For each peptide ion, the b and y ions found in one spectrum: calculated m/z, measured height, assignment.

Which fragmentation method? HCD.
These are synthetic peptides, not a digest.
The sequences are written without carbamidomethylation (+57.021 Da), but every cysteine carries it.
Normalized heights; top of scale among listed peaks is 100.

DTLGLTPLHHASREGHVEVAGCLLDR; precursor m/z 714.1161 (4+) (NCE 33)
175.119=47.8 y(1);217.082=72.3 b(2);290.146=3.5 y(2)
330.166=6.7 b(3);338.676=0.9 y(5)²⁺;367.187=1.2 y(6)²⁺
387.187=26.8 b(4);403.230=9.2 y(3);452.239=1.1 y(8)²⁺
500.271=3.1 b(5);516.314=8.1 y(4);590.297=1.3 y(16)³⁺
634.824=2.9 y(11)²⁺;635.983=7.7 y(17)³⁺;663.335=4.1 y(12)²⁺
676.345=17.0 y(5);681.669=30.4 y(18)³⁺;698.372=4.1 b(7)
719.364=6.3 y(19)³⁺;727.856=2.0 y(13)²⁺;733.366=30.8 y(6)
751.715=87.3 y(20)³⁺;785.398=51.8 y(21)³⁺;804.403=32.9 y(7)
805.907=2.1 y(14)²⁺;817.745=4.1 b(23)³⁺;823.092=11.7 y(22)³⁺
842.099=100.0 y(23)³⁺;849.423=10.3 y(15)²⁺;861.937=3.6 b(16)²⁺
879.794=30.7 y(24)³⁺;884.942=27.4 y(16)²⁺;903.472=20.9 y(8)
953.471=43.7 y(17)²⁺;1022.000=20.7 y(18)²⁺;1032.514=18.8 y(9)
1078.542=3.7 y(19)²⁺;1127.069=25.5 y(20)²⁺;1131.583=8.9 y(10)
1177.593=3.5 y(21)²⁺;1325.663=1.8 y(12)

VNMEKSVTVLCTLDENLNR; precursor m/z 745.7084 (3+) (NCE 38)
175.119=43.4 y(1);214.119=45.3 b(2);289.162=20.2 y(2)
345.159=11.3 b(3);402.246=11.9 y(3);474.202=14.4 b(4)
516.289=42.1 y(4);602.297=5.1 b(5);645.331=92.8 y(5)
689.329=12.7 b(6);760.358=100.0 y(6);788.397=12.3 b(7)
873.442=64.9 y(7);889.445=28.4 b(8);974.490=67.2 y(8)
988.513=16.3 b(9);1134.521=43.2 y(9);1247.605=15.5 y(10)

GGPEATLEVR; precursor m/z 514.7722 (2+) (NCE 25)
115.050=0.8 b(2);175.119=3.2 y(1);212.103=5.5 b(3)
274.187=7.5 y(2);341.146=8.7 b(4);344.703=0.1 y(6)²⁺
403.230=7.8 y(3);409.224=0.1 y(7)²⁺;412.183=9.9 b(5)
457.751=100.0 y(8)²⁺;486.261=3.5 y(9)²⁺;513.230=3.0 b(6)
516.314=12.5 y(4);617.362=33.3 y(5);626.314=1.0 b(7)
688.399=28.9 y(6);755.357=0.7 b(8);817.441=7.5 y(7)
854.425=0.3 b(9);914.494=1.1 y(8)

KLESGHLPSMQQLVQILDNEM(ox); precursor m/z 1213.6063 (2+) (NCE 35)
166.053=28.2 y(1);242.186=2.3 b(2);295.096=23.9 y(2)
371.229=6.6 b(3);409.139=24.0 y(3);458.261=2.8 b(4)
515.282=3.0 b(5);524.166=17.0 y(4);540.779=0.8 b(10)²⁺
604.808=5.0 b(11)²⁺;637.250=29.0 y(5);652.341=28.1 b(6)
668.838=30.1 b(12)²⁺;725.380=38.3 b(13)²⁺;750.334=10.9 y(6)
765.425=100.0 b(7);774.914=31.9 b(14)²⁺;838.943=36.9 b(15)²⁺
862.478=2.8 b(8);878.392=9.8 y(7);895.485=19.3 b(16)²⁺
949.510=4.3 b(9);952.027=5.9 b(17)²⁺;977.461=1.9 y(8)
1009.541=5.8 b(18)²⁺;1066.562=2.2 b(19)²⁺;1080.551=7.3 b(10)
1131.083=3.7 b(20)²⁺;1208.609=8.7 b(11);1336.668=5.1 b(12)
1449.752=3.6 b(13);1548.820=2.0 b(14)

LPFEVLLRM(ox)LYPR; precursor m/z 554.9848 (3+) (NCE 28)
175.119=14.4 y(1);211.144=16.7 b(2);482.773=20.0 y(7)²⁺
539.315=13.0 y(8)²⁺;586.324=8.0 b(5);588.850=16.4 y(9)²⁺
653.371=39.8 y(10)²⁺;726.905=100.0 y(11)²⁺;775.432=88.2 y(12)²⁺

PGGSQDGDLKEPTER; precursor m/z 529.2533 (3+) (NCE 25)
155.081=14.8 b(2);175.119=11.8 y(1);212.103=3.0 b(3)
251.635=4.1 y(4)²⁺;299.135=2.5 b(4);380.203=13.8 y(6)²⁺
436.745=100.0 y(7)²⁺;502.262=56.2 y(4);522.770=38.4 y(9)²⁺
542.221=20.6 b(6);542.749=28.4 b(11)²⁺;580.283=6.0 y(10)²⁺
631.305=39.8 y(5);706.320=5.1 b(14)²⁺;714.269=54.6 b(8)
716.339=32.3 y(13)²⁺;744.850=97.8 y(14)²⁺;759.400=11.6 y(6)
827.353=10.3 b(9)

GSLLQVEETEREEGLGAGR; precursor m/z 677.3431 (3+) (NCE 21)
145.061=1.1 b(2);175.119=1.3 y(1);232.140=1.9 y(2)
258.145=36.5 b(3);303.178=0.9 y(3);360.199=7.4 y(4)
371.229=25.4 b(4);472.749=3.7 y(9)²⁺;473.283=1.2 y(5)
499.287=13.2 b(5);530.305=8.9 y(6);537.270=4.3 y(10)²⁺
587.794=8.4 y(11)²⁺;598.356=12.0 b(6);621.820=3.2 b(11)²⁺
652.315=12.5 y(12)²⁺;659.347=5.2 y(7);686.341=4.1 b(12)²⁺
716.837=54.9 y(13)²⁺;727.398=2.3 b(7);750.862=8.0 b(13)²⁺
766.371=75.2 y(14)²⁺;779.373=3.0 b(14)²⁺;788.390=2.6 y(8)
830.400=100.0 y(15)²⁺;835.915=3.0 b(15)²⁺;856.441=1.3 b(8)
864.426=1.3 b(16)²⁺;886.942=44.6 y(16)²⁺;943.484=2.8 y(17)²⁺
944.491=2.2 y(9);957.489=1.1 b(9)

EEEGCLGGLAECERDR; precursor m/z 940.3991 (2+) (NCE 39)
175.119=100.0 y(1);259.092=42.7 b(2);290.146=20.3 y(2)
388.135=10.9 b(3);446.247=5.2 y(3);524.746=5.2 y(8)²⁺
553.256=8.1 y(9)²⁺;581.767=15.9 y(10)²⁺;605.187=4.8 b(5)
638.309=10.4 y(11)²⁺;735.320=7.8 y(5);746.835=28.4 y(13)²⁺
811.357=12.6 y(14)²⁺;875.878=5.8 y(15)²⁺;1105.505=4.0 y(9)
1162.527=4.0 y(10);1705.679=12.1 b(15)

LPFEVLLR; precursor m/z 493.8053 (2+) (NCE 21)
175.119=1.6 y(1);211.144=10.4 b(2);288.203=2.2 y(2)
358.213=3.0 b(3);388.737=8.6 y(6)²⁺;401.287=4.2 y(3)
437.263=100.0 y(7)²⁺;487.255=3.3 b(4);500.355=8.5 y(4)
586.324=1.9 b(5);629.398=9.8 y(5);699.408=1.6 b(6)
776.466=28.4 y(6);812.492=0.7 b(7);873.519=9.7 y(7)

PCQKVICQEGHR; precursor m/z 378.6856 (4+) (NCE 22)
156.593=14.8 y(2)²⁺;175.119=18.8 y(1);185.103=35.7 y(3)²⁺
258.091=8.7 b(2);307.160=31.5 b(5)²⁺;312.178=29.2 y(2)
333.499=5.4 y(8)³⁺;363.702=23.8 b(6)²⁺;369.199=94.9 y(3)
386.149=6.3 b(3);393.669=56.9 y(6)²⁺;443.717=8.4 b(7)²⁺
450.211=82.7 y(7)²⁺;472.227=100.0 y(11)³⁺;498.242=31.1 y(4)
499.745=8.5 y(8)²⁺;507.747=32.6 b(8)²⁺;514.244=23.9 b(4)
572.268=7.7 b(9)²⁺;613.313=6.3 b(5);626.300=19.5 y(5)
786.331=9.2 y(6)

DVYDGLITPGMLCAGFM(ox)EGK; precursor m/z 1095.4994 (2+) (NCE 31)
147.113=2.7 y(1);204.134=8.4 y(2);215.103=16.0 b(2)
333.177=2.8 y(3);378.166=12.4 b(3);480.212=11.7 y(4)
493.193=7.8 b(4);550.214=39.0 b(5);627.281=9.2 y(5)
657.288=12.7 y(12)²⁺;663.298=50.1 b(6);684.302=24.0 y(6)
707.812=4.0 y(13)²⁺;755.339=18.2 y(7);764.354=2.9 y(14)²⁺
776.383=12.3 b(7);849.407=2.8 y(16)²⁺;877.430=8.7 b(8)
915.370=22.7 y(8);1028.454=13.8 y(9);1159.495=4.8 y(10)
1216.516=13.5 y(11);1313.569=100.0 y(12);1414.616=44.4 y(13)
1527.700=15.6 y(14)

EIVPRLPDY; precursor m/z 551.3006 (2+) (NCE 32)
182.081=8.6 y(1);243.134=23.6 b(2);297.108=1.2 y(2)
342.202=1.3 b(3);380.703=9.5 y(6)²⁺;394.161=5.8 y(3)
430.237=1.8 y(7)²⁺;507.245=1.4 y(4);595.356=1.2 b(5)
663.346=4.4 y(5);708.440=1.6 b(6);760.399=100.0 y(6)
859.467=29.1 y(7);920.520=2.2 b(8);972.551=0.6 y(8)

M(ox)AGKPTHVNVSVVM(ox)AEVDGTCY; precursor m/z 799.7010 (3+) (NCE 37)
182.081=25.7 y(1);219.080=62.2 b(2);276.101=7.9 b(3)
342.112=100.0 y(2);370.181=7.4 b(7)²⁺;404.196=7.2 b(4)
419.716=8.1 b(8)²⁺;476.737=33.6 b(9)²⁺;526.271=39.1 b(10)²⁺
569.787=52.6 b(11)²⁺;602.297=8.9 b(6);619.322=51.3 b(12)²⁺
668.856=61.2 b(13)²⁺;739.356=9.4 b(7);742.373=27.7 b(14)²⁺
777.892=6.4 b(15)²⁺;838.424=9.7 b(8);952.467=7.2 b(9)
1051.535=10.4 b(10);1237.636=12.8 b(12);1336.704=12.7 b(13)

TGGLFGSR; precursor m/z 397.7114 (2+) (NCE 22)
159.076=32.0 b(2);175.119=2.8 y(1);216.098=38.4 b(3)
233.624=2.3 y(4)²⁺;262.151=2.5 y(2);290.166=2.4 y(5)²⁺
318.677=1.3 y(6)²⁺;319.172=38.8 y(3);329.182=15.9 b(4)
347.188=1.4 y(7)²⁺;466.241=100.0 y(4);476.250=3.7 b(5)
533.272=0.2 b(6);579.325=15.0 y(5);620.304=0.2 b(7)
636.346=52.7 y(6);693.368=32.1 y(7)